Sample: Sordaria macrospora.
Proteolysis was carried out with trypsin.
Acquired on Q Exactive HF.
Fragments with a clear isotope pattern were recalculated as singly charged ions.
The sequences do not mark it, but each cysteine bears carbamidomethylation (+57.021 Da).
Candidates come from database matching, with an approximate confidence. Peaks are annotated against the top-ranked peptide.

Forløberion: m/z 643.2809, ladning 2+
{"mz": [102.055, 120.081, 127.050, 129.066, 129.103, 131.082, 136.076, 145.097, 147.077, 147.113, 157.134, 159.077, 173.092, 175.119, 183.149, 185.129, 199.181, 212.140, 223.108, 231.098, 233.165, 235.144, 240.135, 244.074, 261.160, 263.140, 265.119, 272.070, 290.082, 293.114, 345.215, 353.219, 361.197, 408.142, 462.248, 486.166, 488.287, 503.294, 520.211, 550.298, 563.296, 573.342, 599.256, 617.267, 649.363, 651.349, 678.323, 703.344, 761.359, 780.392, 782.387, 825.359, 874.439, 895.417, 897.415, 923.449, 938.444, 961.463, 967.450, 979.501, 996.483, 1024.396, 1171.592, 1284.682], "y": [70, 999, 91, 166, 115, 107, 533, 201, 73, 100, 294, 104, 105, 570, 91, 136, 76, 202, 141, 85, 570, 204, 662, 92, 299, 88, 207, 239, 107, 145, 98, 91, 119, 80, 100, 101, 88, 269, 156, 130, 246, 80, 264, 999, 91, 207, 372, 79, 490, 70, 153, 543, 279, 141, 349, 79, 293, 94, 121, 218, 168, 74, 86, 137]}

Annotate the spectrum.
y1 = 175.119 | y4 = 488.287 | y5 = 651.349 | y6 = 782.387 | y7 = 897.415 | y8 = 996.483 | b2 = 290.082 | b2-H2O = 272.070 | b4-H2O = 486.166 | a1 = 102.055 | imm(Y) = 136.076

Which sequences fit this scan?
  ECVDMYEALR (0.99)

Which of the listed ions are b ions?
b2.

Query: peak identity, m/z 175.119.
m/z: 175.119 | Ion: y1 | Description: the last residue (R), charge 1+